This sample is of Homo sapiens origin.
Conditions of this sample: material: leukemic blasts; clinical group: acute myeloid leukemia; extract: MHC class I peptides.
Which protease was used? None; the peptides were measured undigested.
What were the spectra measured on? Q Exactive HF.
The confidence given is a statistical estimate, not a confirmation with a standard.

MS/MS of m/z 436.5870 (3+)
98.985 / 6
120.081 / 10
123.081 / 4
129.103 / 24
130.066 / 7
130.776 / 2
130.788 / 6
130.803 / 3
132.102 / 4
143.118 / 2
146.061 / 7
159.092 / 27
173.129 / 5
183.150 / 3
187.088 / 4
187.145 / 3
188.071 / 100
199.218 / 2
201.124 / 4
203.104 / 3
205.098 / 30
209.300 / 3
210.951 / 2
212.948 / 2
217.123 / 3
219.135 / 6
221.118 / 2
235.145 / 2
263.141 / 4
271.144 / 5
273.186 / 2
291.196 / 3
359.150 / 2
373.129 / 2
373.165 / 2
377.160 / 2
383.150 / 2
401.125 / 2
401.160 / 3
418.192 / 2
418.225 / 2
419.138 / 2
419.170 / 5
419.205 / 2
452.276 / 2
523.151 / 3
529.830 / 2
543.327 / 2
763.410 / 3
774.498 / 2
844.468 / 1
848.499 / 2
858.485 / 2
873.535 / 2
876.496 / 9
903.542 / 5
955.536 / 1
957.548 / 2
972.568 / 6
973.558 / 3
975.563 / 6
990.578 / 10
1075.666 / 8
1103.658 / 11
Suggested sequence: KVKRYVESLW [90%]
Chemical formula: C62H98N16O15; Precursor mass error: -0.4 ppm; Intensity explained: 27%; Backbone bonds with an ion: 4 of 9; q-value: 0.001; Taxon: Homo sapiens
Annotated peaks:
- y1, 205.098
- b6, 774.498
- b7, 903.542
- b7^2, 452.276
- b8, 990.578
- b9, 1103.658
- y1-18, 187.088
- b8-18, 972.568
- b8-17, 973.558
- b9-18^2, 543.327
- a9, 1075.666
- immonium W, 159.092